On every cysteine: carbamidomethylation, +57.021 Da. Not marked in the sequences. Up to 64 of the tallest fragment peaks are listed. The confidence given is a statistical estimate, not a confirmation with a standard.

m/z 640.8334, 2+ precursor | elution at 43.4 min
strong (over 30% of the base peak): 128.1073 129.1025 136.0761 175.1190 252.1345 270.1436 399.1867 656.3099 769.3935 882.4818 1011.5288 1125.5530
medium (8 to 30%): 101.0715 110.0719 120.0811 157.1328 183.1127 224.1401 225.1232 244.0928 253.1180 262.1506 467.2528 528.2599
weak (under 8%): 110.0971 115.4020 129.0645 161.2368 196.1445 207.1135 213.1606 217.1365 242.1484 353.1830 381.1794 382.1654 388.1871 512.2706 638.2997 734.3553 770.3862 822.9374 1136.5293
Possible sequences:
* (+42.01)-LNELLQEHSR (0.70)
Observed mass: 1279.652 Da
Peak identities: 101.0715 (imm(Q)), 110.0719 (imm(H)), 128.1073 (a1), 175.1190 (y1), 242.1484 (a2), 244.0928 (int(NE)), 252.1345 (b2-H2O), 253.1180 (b2-NH3), 262.1506 (y2), 270.1436 (b2), 381.1794 (b3-H2O), 382.1654 (b3-NH3), 399.1867 (b3), 512.2706 (b4), 638.2997 (y5-H2O), 656.3099 (y5), 769.3935 (y6), 882.4818 (y7), 1011.5288 (y8), 1125.5530 (y9)

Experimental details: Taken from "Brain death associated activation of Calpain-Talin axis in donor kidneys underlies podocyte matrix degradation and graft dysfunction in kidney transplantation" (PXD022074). The specimen is from Homo sapiens. Conditions of this sample: run type: fraction series; material: kidney cortex biopsy, pooled; fraction: gel slice 06. Protease for the digest: trypsin. Instrument: Q Exactive HF.